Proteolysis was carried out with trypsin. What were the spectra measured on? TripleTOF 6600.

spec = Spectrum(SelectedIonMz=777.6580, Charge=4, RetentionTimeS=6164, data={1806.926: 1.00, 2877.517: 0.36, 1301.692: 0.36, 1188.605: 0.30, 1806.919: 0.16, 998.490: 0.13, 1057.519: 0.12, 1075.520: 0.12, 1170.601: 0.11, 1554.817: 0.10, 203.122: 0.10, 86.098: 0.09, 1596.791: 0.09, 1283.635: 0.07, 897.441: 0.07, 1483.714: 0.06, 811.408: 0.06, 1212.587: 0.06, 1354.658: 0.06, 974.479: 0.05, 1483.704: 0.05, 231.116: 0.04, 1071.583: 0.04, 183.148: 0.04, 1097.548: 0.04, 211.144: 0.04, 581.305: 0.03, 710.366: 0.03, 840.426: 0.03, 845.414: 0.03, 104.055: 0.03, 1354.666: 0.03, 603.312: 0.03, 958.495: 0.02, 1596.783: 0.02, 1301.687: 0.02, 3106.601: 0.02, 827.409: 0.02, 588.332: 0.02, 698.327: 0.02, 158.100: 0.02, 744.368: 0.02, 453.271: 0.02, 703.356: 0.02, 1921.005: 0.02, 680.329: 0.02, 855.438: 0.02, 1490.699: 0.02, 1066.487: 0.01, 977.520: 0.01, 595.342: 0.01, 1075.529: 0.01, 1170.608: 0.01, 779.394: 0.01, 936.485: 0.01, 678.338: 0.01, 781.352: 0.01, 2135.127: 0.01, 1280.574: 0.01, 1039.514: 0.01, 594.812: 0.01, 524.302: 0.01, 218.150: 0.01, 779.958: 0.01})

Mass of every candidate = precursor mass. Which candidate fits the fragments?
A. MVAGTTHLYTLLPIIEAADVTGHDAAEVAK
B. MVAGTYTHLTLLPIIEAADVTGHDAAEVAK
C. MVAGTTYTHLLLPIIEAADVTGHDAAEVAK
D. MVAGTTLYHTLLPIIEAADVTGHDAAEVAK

MVAGTTHLYTLLPIIEAADVTGHDAAEVAK, labeled A. Matching the b and y ions to the spectrum gives 23 for A, 21 for B, 20 for C and 21 for D.

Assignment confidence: near certain, 99%
Explained peaks: 86.098 (Imm-L/I), 104.055 (Imm-M), 183.148 (internal-LP-28), 203.122 (a2), 211.144 (internal-LP), 218.150 (y2), 231.116 (b2), 453.271 (internal-PIIE), 588.332 (y6), 594.812 (b11^2+), 595.342 (internal-PIIEAA), 698.327 (b7), 703.356 (y7), 811.408 (b8), 840.426 (y8), 855.438 (y17^2+), 897.441 (y9), 974.479 (b9), 998.490 (y10), 1057.519 (b10-18), 1075.520 (b10), 1097.548 (y11), 1170.601 (b11-18), 1188.605 (b11), 1212.587 (y12), 1283.635 (y13), 1301.692 (b12), 1354.658 (y14), 1483.704 (y15), 1596.783 (y16), 1806.926 (y18), 2877.517 (y28)